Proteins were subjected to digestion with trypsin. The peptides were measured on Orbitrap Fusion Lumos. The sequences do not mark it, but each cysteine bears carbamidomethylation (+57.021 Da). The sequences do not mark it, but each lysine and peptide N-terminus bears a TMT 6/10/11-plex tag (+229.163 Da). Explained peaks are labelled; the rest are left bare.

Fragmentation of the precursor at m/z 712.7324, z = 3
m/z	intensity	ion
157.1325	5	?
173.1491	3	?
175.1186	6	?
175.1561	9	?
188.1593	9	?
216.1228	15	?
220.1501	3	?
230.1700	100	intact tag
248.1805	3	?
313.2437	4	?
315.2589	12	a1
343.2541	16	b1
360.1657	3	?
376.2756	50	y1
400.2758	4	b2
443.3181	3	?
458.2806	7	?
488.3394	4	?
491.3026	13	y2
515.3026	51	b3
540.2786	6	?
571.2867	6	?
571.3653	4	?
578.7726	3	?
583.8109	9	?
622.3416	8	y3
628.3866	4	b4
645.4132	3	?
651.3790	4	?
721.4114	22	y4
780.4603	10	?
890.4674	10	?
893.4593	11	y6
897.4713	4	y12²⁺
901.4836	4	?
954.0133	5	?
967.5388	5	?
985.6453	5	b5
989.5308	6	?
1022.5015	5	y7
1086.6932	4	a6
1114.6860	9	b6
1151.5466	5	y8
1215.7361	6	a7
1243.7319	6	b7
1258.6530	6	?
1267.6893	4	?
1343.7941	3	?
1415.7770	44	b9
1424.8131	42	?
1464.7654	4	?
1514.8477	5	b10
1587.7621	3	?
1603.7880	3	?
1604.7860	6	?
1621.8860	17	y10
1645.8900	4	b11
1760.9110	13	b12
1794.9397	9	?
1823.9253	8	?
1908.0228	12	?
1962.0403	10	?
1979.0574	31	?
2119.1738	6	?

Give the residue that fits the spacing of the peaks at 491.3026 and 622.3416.
Spacing 131.0390 -> methionine (M), residue mass 131.0405.

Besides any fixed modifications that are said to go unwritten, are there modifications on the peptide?
No, nothing to report.

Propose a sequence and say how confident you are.
LGDLKEEGDVMDK [99%]

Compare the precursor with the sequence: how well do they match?
Computed m/z 712.7324, giving +0.1 ppm error.

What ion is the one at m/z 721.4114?
The ion y4 gives the peak at m/z 721.4114; it corresponds to the last 4 residues (VMDK), charge 1+.

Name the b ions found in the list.
b1, b2, b3, b4, b5, b6, b7, b9, b10, b11 and b12.